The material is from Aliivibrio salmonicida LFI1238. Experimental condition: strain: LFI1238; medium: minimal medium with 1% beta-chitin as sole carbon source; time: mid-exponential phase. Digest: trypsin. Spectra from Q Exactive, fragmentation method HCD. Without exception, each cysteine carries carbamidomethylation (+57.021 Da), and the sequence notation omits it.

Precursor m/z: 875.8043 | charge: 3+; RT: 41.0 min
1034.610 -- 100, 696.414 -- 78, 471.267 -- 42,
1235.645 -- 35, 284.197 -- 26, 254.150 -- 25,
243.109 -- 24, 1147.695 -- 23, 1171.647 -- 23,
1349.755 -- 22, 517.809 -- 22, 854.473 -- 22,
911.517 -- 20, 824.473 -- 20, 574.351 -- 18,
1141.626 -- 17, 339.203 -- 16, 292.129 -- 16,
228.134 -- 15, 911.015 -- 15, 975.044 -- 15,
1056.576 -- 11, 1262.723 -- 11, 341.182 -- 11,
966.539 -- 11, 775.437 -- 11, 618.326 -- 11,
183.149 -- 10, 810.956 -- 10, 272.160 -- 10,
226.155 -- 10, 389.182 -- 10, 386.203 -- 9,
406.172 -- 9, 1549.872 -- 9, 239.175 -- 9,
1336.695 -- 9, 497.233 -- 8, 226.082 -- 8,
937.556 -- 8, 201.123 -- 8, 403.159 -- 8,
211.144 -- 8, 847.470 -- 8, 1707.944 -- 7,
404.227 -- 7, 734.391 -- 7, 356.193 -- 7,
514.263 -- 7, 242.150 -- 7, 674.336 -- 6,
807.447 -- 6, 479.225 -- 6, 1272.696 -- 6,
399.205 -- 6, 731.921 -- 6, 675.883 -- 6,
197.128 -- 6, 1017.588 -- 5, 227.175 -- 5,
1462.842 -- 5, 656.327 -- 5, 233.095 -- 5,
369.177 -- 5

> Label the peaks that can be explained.
183.149: internal-LP-28; 201.123: internal-LS; 211.144: internal-LP; 226.155: internal-PK; 228.134: internal-IN; 242.150: internal-QL; 243.109: internal-NQ; 254.150: b(3)-18; 272.160: b(3); 292.129: internal-QY; 339.203: internal-PIQ; 356.193: internal-INQ; 369.177: b(4)-17; 386.203: b(4); 404.227: y(7)-17^2; 406.172: internal-NQY; 471.267: y(4); 497.233: b(5)-17; 514.263: b(5); 517.809: y(9)^2; 574.351: y(10)^2; 696.414: y(6); 731.921: y(13)^2; 775.437: y(14)^2; 807.447: y(7)-17; 810.956: y(15)^2; 824.473: y(7); 854.473: y(16)^2; 911.015: y(17)^2; 911.517: y(17)^2 M+1; 937.556: y(8); 966.539: y(18)-17^2; 975.044: y(18)^2; 1017.588: y(9)-17; 1034.610: y(9); 1056.576: y(19)^2; 1147.695: y(10); 1262.723: y(11); 1349.755: y(12); 1462.842: y(13); 1549.872: y(14); 1707.944: y(16)

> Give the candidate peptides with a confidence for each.
GTINQYQLSASLSDLPIQPKPQAR, probability 99%
Likely interfering peptide: VALMTPYQINM(ox)NVIK (2+), giving 284.197: b(3); 734.391: y(6); 847.470: y(7); 1235.645: y(10); 1336.695: y(11)